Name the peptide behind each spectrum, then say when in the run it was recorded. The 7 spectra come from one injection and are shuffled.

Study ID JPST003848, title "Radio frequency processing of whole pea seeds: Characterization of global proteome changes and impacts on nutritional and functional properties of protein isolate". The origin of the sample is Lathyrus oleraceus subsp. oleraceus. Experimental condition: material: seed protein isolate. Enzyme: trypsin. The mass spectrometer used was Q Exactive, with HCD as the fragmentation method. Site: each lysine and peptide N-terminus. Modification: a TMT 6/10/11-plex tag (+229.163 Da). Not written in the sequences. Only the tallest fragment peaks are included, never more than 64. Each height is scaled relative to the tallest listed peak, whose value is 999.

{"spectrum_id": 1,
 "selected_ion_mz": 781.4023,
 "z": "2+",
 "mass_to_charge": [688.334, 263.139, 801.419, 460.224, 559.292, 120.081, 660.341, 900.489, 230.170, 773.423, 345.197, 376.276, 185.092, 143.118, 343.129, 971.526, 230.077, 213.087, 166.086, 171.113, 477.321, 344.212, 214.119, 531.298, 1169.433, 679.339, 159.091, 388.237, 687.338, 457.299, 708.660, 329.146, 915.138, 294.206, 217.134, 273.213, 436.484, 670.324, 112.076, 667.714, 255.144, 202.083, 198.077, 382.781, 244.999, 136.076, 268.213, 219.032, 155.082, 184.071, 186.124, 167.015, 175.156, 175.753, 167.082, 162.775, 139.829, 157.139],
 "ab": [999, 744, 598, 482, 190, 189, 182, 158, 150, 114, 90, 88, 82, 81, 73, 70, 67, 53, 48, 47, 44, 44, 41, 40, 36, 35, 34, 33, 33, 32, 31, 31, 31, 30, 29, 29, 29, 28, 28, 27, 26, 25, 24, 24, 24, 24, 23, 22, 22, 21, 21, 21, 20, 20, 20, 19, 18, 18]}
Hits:
1. DDVELVAVNDPF, 99%
Labelled peaks:
ion	m/z
y1	166.086
y2	263.139
b1	345.197
b2	460.224
b3	559.292
b4	688.334
b5	801.419
b6	900.489
b7	971.526
b4-H2O	670.324
a3	531.298
a4	660.341
a5	773.423
VA-CO internal	143.118
VA internal	171.113
DP-CO internal	185.092
VN-CO internal	186.124
ND-CO internal	202.083
DP internal	213.087
VN internal	214.119
ND internal	230.077
VND internal	329.146
immonium F	120.081
cleaved tag	230.170
Retention time: 80.8 min

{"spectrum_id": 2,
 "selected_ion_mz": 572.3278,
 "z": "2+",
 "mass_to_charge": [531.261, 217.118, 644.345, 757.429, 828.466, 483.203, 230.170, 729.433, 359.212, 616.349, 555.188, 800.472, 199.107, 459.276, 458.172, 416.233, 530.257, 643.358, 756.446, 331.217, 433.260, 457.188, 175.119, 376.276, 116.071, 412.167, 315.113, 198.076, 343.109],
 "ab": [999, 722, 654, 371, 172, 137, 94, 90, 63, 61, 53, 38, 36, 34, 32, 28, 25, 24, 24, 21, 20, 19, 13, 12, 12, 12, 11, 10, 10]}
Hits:
1. EGDIIAVPT, 99%
Labelled peaks:
ion	m/z
y2	217.118
b1	359.212
b2	416.233
b3	531.261
b4	644.345
b5	757.429
b6	828.466
y2-H2O	199.107
a1	331.217
a4	616.349
a5	729.433
a6	800.472
cleaved tag	230.170
Retention time: 61.8 min

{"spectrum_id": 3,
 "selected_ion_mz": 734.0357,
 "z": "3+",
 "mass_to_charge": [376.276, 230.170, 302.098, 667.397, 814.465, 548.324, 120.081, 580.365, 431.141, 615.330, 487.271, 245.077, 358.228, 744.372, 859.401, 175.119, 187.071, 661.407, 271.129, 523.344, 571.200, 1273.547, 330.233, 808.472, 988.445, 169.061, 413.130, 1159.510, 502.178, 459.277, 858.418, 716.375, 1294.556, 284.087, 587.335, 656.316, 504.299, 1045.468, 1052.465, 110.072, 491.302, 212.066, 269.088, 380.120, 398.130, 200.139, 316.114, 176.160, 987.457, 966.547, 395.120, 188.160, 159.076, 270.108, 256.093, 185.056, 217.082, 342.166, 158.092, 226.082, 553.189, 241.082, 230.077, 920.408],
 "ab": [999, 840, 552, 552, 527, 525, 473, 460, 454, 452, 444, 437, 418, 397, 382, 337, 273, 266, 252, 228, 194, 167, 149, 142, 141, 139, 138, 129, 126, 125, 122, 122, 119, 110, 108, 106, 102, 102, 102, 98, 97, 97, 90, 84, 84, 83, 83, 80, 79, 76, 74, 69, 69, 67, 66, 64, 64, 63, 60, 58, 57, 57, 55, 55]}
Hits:
1. QEQEN[+0.9840]EGNNIFSGFK, 85%
2. QEQENEGN[+0.9840]NIFSGFK, 10%
Labelled peaks, assuming the first:
ion	m/z
y1	376.276
y2	523.344
y3	580.365
y4	667.397
y5	814.465
b1	358.228
b2	487.271
b3	615.330
b4	744.372
b5	859.401
b6	988.445
b7	1045.468
b8	1159.510
b9	1273.547
a1	330.233
a2	459.277
a3	587.335
a4	716.375
EG-CO internal	159.076
EG-H2O internal	169.061
EG internal	187.071
EN[+0.9840]-CO internal	217.082
EN[+0.9840] internal	245.077
N[+0.9840]EG-H2O internal	284.087
N[+0.9840]EG internal	302.098
EN[+0.9840]EG internal	431.141
EQEN[+0.9840] internal	502.178
immonium F	120.081
cleaved tag	230.170
Retention time: 59.3 min

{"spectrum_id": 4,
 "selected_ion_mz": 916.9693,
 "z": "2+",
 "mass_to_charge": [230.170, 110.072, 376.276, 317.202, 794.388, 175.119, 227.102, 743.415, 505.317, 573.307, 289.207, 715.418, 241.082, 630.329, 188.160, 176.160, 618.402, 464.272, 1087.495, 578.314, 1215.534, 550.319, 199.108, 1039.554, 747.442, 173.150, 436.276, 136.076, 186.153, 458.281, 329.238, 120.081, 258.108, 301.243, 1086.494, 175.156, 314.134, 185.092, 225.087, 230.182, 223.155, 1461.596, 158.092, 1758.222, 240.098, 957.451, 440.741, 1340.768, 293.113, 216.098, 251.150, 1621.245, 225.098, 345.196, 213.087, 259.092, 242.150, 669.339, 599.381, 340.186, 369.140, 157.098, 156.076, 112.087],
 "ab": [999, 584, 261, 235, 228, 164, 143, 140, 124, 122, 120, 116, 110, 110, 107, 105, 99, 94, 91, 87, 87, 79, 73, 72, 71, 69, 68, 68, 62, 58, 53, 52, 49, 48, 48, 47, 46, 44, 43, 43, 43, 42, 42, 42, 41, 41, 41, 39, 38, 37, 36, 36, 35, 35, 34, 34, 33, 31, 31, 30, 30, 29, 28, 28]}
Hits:
1. SFNTDYEEIEK, 99%
Labelled peaks:
ion	m/z
y1	376.276
y2	505.317
y3	618.402
y4	747.442
y6	1039.554
b1	317.202
b2	464.272
b3	578.314
b5	794.388
b6	957.451
b7	1086.494
b8	1215.534
a1	289.207
a2	436.276
a3	550.319
immonium F	120.081
immonium Y	136.076
cleaved tag	230.170
Retention time: 52.0 min

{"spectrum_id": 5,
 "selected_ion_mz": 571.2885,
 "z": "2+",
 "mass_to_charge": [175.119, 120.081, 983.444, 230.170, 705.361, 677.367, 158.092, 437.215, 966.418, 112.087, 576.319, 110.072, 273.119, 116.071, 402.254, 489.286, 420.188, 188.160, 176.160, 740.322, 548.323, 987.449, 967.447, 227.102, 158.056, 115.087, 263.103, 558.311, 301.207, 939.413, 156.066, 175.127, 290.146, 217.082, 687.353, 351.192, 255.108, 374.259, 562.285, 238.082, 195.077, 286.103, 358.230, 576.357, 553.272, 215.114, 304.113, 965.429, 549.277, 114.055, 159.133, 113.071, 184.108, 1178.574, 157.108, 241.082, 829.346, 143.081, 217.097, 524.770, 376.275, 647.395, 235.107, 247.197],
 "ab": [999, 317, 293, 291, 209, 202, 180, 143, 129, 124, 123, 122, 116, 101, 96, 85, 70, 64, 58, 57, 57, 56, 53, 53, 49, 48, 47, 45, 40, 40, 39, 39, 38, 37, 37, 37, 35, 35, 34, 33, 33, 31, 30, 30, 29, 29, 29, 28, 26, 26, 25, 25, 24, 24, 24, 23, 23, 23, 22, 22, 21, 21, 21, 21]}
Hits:
1. ATSSEFDR, 99%
Labelled peaks:
ion	m/z
y1	175.119
y2	290.146
y3	437.215
y6	740.322
b1	301.207
b2	402.254
b3	489.286
b4	576.319
b5	705.361
y1-H2O	157.108
y1-NH3	158.092
y2-NH3	273.119
y3-NH3	420.188
b4-H2O	558.311
b5-H2O	687.353
a2	374.259
a4	548.323
a5	677.367
prec-H2O++	562.285
SE internal	217.082
FD-CO internal	235.107
FD internal	263.103
SSE-H2O internal	286.103
SSE internal	304.113
immonium R-NH3	112.087
immonium F	120.081
cleaved tag	230.170
Retention time: 22.9 min

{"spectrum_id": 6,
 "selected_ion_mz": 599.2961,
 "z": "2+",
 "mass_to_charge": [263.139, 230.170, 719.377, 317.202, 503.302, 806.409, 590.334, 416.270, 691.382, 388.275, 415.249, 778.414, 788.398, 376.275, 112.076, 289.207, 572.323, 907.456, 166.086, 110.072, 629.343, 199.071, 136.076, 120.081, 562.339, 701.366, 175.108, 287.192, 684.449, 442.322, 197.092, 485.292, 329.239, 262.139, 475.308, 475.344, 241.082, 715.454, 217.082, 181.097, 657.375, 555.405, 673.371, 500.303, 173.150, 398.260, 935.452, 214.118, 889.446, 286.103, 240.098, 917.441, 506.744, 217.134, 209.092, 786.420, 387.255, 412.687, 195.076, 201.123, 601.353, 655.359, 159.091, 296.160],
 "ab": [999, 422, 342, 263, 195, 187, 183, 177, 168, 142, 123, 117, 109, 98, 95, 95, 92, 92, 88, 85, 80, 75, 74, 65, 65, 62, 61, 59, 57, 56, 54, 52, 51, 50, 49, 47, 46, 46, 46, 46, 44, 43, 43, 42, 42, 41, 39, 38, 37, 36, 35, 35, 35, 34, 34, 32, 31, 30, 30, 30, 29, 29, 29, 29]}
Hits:
1. SVSSESEPF, 99%
Labelled peaks:
ion	m/z
y1	166.086
y2	263.139
b1	317.202
b2	416.270
b3	503.302
b4	590.334
b5	719.377
b6	806.409
b7	935.452
b2-H2O	398.260
b3-H2O	485.292
b4-H2O	572.323
b5-H2O	701.366
b6-H2O	788.398
b7-H2O	917.441
a1	289.207
a2	388.275
a3	475.308
a4	562.339
a5	691.382
a6	778.414
a7	907.456
SE-H2O internal	199.071
SE internal	217.082
immonium F	120.081
cleaved tag	230.170
Retention time: 47.0 min

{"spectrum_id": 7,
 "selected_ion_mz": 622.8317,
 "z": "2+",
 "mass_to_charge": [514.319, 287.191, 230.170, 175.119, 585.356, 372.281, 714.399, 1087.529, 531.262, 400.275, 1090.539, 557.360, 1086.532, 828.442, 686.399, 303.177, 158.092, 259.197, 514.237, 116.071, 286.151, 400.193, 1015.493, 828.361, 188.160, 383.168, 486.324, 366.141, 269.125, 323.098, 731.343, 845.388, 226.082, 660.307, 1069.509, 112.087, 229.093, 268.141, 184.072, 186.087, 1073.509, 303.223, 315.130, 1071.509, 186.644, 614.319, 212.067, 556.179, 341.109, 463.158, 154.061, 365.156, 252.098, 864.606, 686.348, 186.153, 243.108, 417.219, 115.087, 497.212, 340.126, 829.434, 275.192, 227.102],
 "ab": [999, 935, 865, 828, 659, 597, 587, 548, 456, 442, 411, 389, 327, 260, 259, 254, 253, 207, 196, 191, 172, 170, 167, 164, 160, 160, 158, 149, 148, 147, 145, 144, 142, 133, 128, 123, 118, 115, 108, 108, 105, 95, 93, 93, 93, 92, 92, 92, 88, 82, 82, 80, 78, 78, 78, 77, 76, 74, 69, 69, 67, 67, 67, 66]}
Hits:
1. GINAENNQR, 99%
Labelled peaks:
ion	m/z
y1	175.119
y2	303.177
y3	417.219
y4	531.262
y5	660.307
y6	731.343
y7	845.388
b1	287.191
b2	400.275
b3	514.319
b4	585.356
b5	714.399
b6	828.442
y1-NH3	158.092
y2-NH3	286.151
y3-NH3	400.193
y4-NH3	514.237
y7-NH3	828.361
a1	259.197
a2	372.281
a3	486.324
a4	557.360
a5	686.399
prec-NH3++	614.319
NA internal	186.087
NN internal	229.093
NQ internal	243.108
NAE internal	315.130
immonium R-NH3	112.087
cleaved tag	230.170
Retention time: 10.5 min